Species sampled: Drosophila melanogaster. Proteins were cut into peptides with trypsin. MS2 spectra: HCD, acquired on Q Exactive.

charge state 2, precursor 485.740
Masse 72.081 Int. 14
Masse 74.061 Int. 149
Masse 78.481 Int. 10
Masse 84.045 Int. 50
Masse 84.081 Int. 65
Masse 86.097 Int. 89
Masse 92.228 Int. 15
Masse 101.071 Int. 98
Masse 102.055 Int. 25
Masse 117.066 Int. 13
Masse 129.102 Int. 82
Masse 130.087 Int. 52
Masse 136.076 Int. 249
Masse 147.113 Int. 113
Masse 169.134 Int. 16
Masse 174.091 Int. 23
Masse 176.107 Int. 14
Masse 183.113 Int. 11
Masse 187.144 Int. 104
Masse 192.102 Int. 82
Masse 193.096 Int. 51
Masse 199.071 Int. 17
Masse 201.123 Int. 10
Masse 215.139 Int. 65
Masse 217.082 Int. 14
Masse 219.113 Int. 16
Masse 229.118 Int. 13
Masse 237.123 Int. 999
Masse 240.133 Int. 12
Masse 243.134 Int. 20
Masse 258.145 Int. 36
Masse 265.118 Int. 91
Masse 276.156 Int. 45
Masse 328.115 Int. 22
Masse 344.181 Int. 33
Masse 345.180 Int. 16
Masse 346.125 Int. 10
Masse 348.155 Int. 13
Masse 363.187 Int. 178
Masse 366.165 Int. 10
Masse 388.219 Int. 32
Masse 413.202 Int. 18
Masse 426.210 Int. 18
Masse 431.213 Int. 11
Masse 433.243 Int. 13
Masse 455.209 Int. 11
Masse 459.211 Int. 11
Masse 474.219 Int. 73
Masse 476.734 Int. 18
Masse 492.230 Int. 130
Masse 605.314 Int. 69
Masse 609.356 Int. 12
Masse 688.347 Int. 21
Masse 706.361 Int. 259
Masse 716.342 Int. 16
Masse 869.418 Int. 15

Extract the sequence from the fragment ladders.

The precursor ion at m/z 485.740 carries charge 2+, so its neutral mass is 969.465 Da.

Series: y; read from: C-terminus; start: water plus a proton (19.018):
y1 147.113: +128.095 = K
y2 276.156: +129.043 = E
y3 363.187: +87.031 = S
y4 492.230: +129.043 = E
y5 605.314: +113.084 = L/I
y6 706.361: +101.047 = T
y7 869.418: +163.057 = Y
Interval from the last y ion to the full peptide (MH+): 101.05 = T

The b ladder begins at 1.007 (a proton) and is read from the N-terminus:
b2 265.118: +264.111 = a gap that could be T + Y
b3 366.165: +101.047 = T

Peptide match TYTIESEK; calc. mass 969.465 Da. Note that the steps do not separate L from I.

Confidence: secure, 99%
Annotation: 147.11 (y1) | 276.16 (y2) | 363.19 (y3) | 492.23 (y4) | 605.31 (y5) | 706.36 (y6) | 869.42 (y7) | 265.12 (b2) | 366.17 (b3) | 129.10 (y1-H2O) | 130.09 (y1-NH3) | 258.15 (y2-H2O) | 345.18 (y3-H2O) | 474.22 (y4-H2O) | 688.35 (y6-H2O) | 426.21 (y7-H2O^2) | 348.16 (b3-H2O) | 74.06 (a1) | 237.12 (a2) | 476.73 (parent-H2O^2) | 187.14 (internal-TI-CO) | 199.07 (internal-ES-H2O) | 215.14 (internal-TI) | 217.08 (internal-ES) | 243.13 (internal-IE) | 328.12 (internal-ESE-H2O) | 344.18 (internal-TIE) | 346.13 (internal-ESE) | 431.21 (internal-TIES) | 459.21 (internal-IESE) | 84.05 (imm E-H2O) | 84.08 (imm K-NH3) | 86.10 (imm L/I) | 102.06 (imm E) | 136.08 (imm Y)